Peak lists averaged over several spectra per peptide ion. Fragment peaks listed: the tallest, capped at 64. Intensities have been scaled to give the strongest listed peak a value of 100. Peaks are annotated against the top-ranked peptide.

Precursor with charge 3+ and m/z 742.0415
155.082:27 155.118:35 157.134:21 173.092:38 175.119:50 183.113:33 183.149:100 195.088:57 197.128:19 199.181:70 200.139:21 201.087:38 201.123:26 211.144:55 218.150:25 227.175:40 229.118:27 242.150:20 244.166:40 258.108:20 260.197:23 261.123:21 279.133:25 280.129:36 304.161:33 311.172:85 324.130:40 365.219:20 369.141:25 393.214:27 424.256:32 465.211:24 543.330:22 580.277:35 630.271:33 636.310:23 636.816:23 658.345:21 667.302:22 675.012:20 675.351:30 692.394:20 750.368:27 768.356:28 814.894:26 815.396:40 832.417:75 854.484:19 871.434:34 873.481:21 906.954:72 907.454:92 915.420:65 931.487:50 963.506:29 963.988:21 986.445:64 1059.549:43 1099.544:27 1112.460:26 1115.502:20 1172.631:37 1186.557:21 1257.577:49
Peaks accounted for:
218.150 → y2
636.816 → y10^2+
815.396 → y13^2+
907.454 → y15^2+
963.988 → y16^2+
675.351 → y17^3+
201.087 → b2
200.139 → y2-H2O
201.123 → y2-NH3
280.129 → b3-H2O
393.214 → b4-H2O
173.092 → a2
Best match: EAPLAIELDHDK[Propionamide]VMNMQAK
Certainty: strong
PTMs: propionamide on K12; Elemental formula: C95H158N26O31S2; Theoretical neutral mass: 2223.1028 Da; Matched intensity: 18%; Bond coverage: 6 of 18; Protein's organism: Escherichia coli

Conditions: The sample originates from Escherichia coli. Fragmentation technique: HCD.